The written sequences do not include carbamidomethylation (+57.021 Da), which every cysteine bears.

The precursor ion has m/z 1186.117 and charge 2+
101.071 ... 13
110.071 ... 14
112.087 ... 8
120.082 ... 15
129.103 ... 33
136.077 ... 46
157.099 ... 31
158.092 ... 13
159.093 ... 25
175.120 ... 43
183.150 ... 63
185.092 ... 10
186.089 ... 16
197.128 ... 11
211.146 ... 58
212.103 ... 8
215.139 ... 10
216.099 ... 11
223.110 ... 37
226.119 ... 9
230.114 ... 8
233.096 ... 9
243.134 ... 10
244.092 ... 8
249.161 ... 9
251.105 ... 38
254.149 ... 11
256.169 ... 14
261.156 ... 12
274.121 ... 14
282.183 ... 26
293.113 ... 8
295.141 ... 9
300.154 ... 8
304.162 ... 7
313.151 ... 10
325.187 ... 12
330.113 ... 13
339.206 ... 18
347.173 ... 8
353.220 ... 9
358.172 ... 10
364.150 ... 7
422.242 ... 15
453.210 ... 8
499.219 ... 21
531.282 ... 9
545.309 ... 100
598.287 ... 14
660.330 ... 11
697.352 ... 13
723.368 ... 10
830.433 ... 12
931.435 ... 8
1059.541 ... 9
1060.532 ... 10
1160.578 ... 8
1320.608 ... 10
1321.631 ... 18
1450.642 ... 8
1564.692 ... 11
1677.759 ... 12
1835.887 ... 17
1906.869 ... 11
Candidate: GVVPLAGTLNECTTQGLDGLAER, high, 99%
Mods: only the fixed ones; Molecular formula: C99H167N29O36S; Backbone bonds with an ion: 11 of 22; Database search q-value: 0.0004; Source protein: Fructose-bisphosphate aldolase (CSKR_113606, A0A8T1MDJ1); Organism: Clonorchis sinensis; Stretches of unproven order: G1-V2, L5-E11, T14-Q15, G16-L17, G19-A21
Explained peaks:
ion	m/z
y(1)	175.120
y(2)	304.162
y(5)	545.309
y(6)	660.330
y(8)	830.433
y(10)	1059.541
y(11)	1160.578
y(12)	1320.608
b(2)	157.099
b(3)	256.169
b(4)	353.220
y(1)-NH3	158.092
y(3)-NH3	358.172
a(2)	129.103
internal AGT-H2O	212.103
internal AGT	230.114
internal PLA	282.183
imm. Q	101.071
imm. R-NH3	112.087

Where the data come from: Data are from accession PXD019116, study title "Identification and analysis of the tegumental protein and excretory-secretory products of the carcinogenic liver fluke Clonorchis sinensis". The study covers Rattus norvegicus and Clonorchis sinensis. The proteins had been digested by trypsin. Tandem mass spectra were obtained on LTQ Orbitrap Elite.